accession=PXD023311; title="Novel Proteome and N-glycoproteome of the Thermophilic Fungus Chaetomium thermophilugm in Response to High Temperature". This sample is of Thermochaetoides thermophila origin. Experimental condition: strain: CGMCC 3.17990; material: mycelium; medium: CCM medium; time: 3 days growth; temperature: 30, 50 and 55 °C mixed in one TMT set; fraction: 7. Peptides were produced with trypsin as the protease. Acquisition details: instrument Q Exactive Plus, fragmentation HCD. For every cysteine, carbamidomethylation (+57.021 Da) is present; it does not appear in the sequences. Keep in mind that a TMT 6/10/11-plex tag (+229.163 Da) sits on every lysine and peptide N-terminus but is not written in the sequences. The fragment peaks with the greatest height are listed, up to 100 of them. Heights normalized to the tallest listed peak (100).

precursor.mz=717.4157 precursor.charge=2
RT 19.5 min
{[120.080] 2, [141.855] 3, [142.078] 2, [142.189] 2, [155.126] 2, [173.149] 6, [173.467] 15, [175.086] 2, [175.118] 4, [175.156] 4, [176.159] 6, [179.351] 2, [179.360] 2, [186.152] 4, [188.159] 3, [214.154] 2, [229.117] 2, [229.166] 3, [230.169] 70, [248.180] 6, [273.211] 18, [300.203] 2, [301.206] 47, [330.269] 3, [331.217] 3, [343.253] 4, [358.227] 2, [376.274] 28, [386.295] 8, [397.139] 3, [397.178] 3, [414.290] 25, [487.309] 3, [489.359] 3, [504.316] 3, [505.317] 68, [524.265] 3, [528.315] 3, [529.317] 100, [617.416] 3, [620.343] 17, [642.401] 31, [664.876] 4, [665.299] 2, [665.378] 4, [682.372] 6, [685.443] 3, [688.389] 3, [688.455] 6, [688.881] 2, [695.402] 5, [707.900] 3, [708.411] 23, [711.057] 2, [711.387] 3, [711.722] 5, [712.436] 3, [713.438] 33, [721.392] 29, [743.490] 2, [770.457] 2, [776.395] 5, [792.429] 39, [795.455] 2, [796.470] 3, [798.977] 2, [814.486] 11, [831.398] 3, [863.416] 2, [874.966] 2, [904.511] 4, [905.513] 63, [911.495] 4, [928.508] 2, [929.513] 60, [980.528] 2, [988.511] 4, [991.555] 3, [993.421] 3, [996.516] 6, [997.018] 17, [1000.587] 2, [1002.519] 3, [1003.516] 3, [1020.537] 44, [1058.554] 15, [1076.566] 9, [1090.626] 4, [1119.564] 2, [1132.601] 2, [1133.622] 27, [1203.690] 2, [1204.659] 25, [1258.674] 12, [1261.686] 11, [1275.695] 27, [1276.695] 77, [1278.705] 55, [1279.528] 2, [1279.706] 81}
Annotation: ID internal at 229.12 | cleaved tag at 230.17 | a1 at 273.21 | b1 at 301.21 | y1 at 376.27 | a2 at 386.30 | b2 at 414.29 | y2-H2O at 487.31 | y2 at 505.32 | b3 at 529.32 | y3 at 620.34 | b4 at 642.40 | a5 at 685.44 | prec-H2O²⁺ at 708.41 | b5 at 713.44 | y4 at 721.39 | y5 at 792.43 | b6-H2O at 796.47 | b6 at 814.49 | y6 at 905.51 | b7-H2O at 911.50 | b7 at 929.51 | y7-H2O at 1002.52 | y7-NH3 at 1003.52 | y7 at 1020.54 | b8 at 1058.55 | y8 at 1133.62
Potential peptides:
1. AIDLATDEK (99%)
Modifications: only the fixed ones | Monoisotopic mass: 1432.8179 Da | Backbone bonds with an ion: 8 of 8 | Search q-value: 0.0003 | Protein: Thioredoxin-like protein (CTHT_0057850, G0SCN4) | Position in protein: 82-90 | Organism: Chaetomium thermophilum | Residues whose order the peaks leave open: none